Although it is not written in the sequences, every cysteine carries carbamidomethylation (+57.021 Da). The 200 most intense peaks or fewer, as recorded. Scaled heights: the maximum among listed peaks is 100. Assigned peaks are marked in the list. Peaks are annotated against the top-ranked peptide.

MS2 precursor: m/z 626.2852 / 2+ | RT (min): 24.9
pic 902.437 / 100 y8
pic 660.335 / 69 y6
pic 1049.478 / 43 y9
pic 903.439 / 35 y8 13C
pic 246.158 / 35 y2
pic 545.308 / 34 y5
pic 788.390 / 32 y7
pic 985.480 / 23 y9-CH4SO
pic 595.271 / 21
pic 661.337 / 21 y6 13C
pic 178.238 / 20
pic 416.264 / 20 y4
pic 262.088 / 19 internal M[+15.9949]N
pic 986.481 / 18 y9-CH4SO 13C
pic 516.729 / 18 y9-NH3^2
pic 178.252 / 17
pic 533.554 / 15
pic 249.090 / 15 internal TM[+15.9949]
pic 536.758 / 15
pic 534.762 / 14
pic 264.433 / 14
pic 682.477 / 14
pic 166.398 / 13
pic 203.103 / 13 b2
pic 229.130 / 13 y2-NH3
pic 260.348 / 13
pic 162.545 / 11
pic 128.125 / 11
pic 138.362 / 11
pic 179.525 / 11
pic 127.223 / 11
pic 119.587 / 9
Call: TTM[+15.9949]NQDEAVAR
Est. probability: 99%
Modifications: oxidation on M3; Formula: C48H82N16O21S; Monoisotopic mass: 1250.5561 Da; Precursor mass error: -0.2 ppm; Share of listed intensity explained: 70%; Backbone bonds with an ion: 7 of 10; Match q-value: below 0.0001; Species: Caenorhabditis elegans

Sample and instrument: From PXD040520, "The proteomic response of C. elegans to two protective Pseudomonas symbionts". Sample origin: Caenorhabditis elegans. Experimental condition: material: whole body; genotype: wild type; treatment: Pseudomonas lurida MYb11; time: 12 h post L4 (young adult); medium: peptone-free medium plates. Peptides were produced with trypsin as the protease. The instrument was Orbitrap Fusion Lumos, and the fragmentation method was HCD.